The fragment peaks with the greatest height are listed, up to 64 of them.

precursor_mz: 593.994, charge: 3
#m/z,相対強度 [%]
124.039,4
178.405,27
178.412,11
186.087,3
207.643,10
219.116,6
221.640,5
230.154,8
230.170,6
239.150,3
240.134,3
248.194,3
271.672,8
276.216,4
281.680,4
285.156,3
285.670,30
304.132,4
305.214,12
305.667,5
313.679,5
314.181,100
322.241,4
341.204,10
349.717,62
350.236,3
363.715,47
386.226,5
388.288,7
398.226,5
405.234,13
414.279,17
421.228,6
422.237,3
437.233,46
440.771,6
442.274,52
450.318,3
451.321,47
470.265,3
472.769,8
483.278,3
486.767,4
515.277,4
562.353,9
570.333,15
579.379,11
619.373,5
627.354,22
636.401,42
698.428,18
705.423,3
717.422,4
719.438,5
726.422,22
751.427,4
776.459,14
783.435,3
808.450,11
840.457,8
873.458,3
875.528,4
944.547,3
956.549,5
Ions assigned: b1++ = 221.64; y2-NH3++ = 281.68; cleaved tag = 305.21; b3++ = 313.68; a1 = 414.28; b5++ = 421.23; b1 = 442.27; y1 = 451.32; y5++ = 470.27; y2-NH3 = 562.35; y2 = 579.38
Plausible peptides:
  [TMTpro]-HPSQSTVC[Carbamidomethyl]QK[TMTpro] (fairly high)
Calculated mass: 1778.9594 Da
Bonds covered: 5 of 9
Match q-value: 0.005
Neutral mass: 1778.960 Da
Order not fixed by the main ion series: P2-S3, Q4-S5, T6-C8

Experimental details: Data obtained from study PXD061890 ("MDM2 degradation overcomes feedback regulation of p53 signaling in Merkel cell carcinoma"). Derived from Homo sapiens. Digestion enzyme: trypsin. Instrument: Orbitrap Fusion Lumos; fragmentation: HCD.